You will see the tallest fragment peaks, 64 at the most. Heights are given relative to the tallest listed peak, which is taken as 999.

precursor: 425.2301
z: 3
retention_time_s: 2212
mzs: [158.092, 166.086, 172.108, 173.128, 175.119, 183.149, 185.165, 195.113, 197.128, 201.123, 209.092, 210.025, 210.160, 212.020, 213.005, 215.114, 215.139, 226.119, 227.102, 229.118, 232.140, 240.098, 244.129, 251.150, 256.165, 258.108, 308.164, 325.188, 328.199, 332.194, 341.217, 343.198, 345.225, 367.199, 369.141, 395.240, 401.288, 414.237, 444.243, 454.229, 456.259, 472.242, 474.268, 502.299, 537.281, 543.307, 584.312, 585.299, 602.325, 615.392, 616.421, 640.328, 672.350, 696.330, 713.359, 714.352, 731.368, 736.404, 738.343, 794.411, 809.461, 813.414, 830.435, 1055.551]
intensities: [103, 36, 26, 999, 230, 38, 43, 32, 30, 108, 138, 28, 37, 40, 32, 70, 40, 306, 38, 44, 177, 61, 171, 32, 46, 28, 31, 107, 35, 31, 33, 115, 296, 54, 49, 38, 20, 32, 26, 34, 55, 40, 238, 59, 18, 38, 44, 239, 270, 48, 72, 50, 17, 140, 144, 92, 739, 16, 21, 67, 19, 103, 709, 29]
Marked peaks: a2 173.128, y6 731.368, y7 830.435, y3 345.225, y5 602.325, y5-NH3 585.299, y4 474.268, y1 175.119, y2 232.140, DK internal 244.129, y6-H2O 713.359, DKV internal 343.198, b2 201.123, y1-NH3 158.092, y7-NH3 813.414, y2-NH3 215.114, EQ-H2O internal 240.098, y4-H2O 456.259, LD internal 229.118, y5-H2O 584.312, DKVE internal 472.242, b5 543.307, y3-NH3 328.199, y9-H2O 1055.551, EQ internal 258.108, b4 444.243, y9 2+ 537.281, b6 672.350
Potential peptides:
1. SLDKVEQELGR, 0.99
PTMs: none
Theoretical neutral mass: 1272.6674 Da
Precursor error: +0.9 ppm
Share of listed intensity explained: 72%
Bond coverage: 8 of 10
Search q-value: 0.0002

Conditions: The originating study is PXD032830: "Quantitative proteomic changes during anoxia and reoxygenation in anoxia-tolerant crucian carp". The sample: organism: Carassius carassius. Enzyme: trypsin. The spectra were recorded on Q Exactive.